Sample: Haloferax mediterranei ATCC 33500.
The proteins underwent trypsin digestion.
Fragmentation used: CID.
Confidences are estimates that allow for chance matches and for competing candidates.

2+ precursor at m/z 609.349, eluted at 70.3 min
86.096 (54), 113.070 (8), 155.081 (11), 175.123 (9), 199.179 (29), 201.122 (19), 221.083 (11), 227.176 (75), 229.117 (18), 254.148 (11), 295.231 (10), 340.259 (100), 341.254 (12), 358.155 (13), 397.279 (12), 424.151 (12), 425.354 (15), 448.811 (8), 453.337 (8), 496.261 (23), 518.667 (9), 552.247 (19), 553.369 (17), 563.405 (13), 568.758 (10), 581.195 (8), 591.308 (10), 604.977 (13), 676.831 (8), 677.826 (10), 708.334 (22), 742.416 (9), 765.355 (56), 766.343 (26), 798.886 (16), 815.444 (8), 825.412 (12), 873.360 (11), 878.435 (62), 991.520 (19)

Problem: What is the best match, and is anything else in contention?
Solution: LLLLGGVEM(ox)TR
Probability correct: 99%

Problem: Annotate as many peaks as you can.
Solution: 86.10 -> immonium L/I, 199.18 -> a2, 201.12 -> int(VE-CO), 227.18 -> b2, 229.12 -> int(VE), 340.26 -> b3, 397.28 -> int(LLLG), 453.34 -> b4, 496.26 -> y9++, 552.25 -> y4, 708.33 -> y6, 765.36 -> y7, 878.44 -> y8, 991.52 -> y9